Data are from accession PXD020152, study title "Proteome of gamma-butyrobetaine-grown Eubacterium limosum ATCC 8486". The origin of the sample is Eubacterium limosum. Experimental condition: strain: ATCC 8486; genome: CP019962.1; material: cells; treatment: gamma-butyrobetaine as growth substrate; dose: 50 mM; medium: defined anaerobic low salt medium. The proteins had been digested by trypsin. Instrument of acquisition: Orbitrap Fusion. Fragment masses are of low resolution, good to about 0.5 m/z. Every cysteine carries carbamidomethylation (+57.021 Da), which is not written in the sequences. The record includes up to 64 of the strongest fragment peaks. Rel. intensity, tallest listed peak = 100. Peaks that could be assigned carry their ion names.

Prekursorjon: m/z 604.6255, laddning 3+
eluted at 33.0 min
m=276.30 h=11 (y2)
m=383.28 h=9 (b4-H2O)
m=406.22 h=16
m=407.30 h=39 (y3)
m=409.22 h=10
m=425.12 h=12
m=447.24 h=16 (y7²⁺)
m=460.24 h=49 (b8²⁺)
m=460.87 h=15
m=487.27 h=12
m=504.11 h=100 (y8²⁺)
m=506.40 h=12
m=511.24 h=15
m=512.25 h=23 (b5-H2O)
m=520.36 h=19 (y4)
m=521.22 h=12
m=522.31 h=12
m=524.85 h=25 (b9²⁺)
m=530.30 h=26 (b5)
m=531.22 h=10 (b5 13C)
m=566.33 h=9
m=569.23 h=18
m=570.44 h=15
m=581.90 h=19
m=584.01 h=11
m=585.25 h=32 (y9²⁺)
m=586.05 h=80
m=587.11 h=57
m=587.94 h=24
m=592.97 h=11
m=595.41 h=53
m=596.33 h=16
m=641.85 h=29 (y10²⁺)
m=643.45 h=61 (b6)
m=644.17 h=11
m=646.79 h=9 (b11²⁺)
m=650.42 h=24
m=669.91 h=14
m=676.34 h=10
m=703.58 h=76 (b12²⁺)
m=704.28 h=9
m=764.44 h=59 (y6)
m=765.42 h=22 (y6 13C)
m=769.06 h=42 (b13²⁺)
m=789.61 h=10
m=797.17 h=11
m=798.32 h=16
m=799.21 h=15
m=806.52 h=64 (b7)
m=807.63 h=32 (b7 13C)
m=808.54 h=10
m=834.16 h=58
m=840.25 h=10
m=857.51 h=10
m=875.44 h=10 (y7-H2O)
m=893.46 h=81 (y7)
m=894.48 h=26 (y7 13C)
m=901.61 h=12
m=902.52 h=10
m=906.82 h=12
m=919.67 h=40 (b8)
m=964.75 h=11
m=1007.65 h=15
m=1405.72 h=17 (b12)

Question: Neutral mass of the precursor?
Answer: 1810.855 Da, which is the difference m/z − 1.00728 multiplied by 3.

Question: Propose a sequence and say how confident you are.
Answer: {"ITEGEIYIEDELMEK": 0.99}

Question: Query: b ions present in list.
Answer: b5, b6, b7, b8, b9, b11, b12 and b13.

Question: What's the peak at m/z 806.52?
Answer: At m/z 806.52: b7, corresponding to the first 7 residues (ITEGEIY), charge 1+.